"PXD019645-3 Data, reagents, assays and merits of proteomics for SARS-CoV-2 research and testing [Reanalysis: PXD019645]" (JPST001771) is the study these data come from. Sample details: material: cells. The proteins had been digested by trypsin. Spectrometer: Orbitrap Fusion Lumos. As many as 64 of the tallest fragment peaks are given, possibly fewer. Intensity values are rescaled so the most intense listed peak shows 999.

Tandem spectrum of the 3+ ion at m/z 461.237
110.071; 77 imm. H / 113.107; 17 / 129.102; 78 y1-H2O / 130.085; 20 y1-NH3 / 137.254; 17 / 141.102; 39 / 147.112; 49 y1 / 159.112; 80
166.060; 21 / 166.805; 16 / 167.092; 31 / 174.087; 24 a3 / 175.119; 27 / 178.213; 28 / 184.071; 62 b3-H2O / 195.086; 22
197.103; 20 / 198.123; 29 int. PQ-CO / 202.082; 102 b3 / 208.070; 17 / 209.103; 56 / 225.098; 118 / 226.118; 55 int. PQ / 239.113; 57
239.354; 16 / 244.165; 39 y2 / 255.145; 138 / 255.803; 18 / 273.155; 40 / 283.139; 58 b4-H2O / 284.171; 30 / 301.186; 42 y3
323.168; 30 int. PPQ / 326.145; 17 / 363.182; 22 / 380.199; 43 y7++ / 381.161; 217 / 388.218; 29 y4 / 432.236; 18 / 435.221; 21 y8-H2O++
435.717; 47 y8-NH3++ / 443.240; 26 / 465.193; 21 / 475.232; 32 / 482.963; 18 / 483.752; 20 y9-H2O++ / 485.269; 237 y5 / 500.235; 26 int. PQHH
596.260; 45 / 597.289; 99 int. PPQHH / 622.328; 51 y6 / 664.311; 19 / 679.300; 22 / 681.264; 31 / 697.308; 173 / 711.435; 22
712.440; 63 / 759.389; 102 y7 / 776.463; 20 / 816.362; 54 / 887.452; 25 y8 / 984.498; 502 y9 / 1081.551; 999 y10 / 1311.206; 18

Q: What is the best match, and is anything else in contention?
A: GGSVPPQHHPSGPK
Assignment confidence: 99%